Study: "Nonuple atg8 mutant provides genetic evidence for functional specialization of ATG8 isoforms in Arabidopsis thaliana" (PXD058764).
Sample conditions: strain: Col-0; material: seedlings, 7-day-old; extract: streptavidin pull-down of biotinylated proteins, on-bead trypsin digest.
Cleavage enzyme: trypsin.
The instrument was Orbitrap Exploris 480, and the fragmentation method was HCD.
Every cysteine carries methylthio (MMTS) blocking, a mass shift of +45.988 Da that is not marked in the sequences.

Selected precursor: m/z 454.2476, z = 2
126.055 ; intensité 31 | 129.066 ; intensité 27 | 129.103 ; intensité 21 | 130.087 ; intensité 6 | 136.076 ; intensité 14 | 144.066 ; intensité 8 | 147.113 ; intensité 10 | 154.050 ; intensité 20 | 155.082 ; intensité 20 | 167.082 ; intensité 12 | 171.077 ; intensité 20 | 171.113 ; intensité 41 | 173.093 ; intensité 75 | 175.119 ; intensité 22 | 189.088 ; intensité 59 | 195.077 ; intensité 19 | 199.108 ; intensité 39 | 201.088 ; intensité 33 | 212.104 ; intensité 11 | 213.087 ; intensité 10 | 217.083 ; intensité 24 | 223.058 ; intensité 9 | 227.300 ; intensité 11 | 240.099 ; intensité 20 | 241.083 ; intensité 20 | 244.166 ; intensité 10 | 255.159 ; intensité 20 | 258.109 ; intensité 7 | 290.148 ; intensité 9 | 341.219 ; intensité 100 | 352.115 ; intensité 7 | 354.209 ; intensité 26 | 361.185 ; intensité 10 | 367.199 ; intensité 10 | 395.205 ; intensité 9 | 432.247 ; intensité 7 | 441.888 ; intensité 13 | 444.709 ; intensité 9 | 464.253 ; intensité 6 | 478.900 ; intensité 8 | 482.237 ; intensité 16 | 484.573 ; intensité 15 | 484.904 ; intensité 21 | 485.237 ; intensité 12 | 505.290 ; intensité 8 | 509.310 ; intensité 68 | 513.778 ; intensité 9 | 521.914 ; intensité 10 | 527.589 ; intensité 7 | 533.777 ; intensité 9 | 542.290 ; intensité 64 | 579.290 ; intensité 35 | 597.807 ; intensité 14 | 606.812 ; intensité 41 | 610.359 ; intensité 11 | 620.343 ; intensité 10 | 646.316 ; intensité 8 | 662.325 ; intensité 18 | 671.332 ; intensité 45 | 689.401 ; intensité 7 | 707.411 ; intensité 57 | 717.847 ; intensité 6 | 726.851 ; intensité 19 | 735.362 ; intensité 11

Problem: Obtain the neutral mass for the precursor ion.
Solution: 906.481 Da, obtained as 2 × (m/z − 1.00728).

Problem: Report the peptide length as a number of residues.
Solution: A total of 9 residues.

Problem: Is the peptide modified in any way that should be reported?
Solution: Nope.

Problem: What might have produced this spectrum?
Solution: AEPTPAPPK
Reliability: 99%
Not ruled out: none found

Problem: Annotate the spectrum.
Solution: 147.11 (y1), 244.17 (y2), 341.22 (y3), 509.31 (y5), 255.16 (y5++), 610.36 (y6), 707.41 (y7), 354.21 (y7++), 201.09 (b2), 129.10 (y1-H2O), 130.09 (y1-NH3), 689.40 (y7-H2O), 646.32 (b7-H2O), 173.09 (a2), 367.20 (internal-PTPA), 464.25 (internal-PTPAP)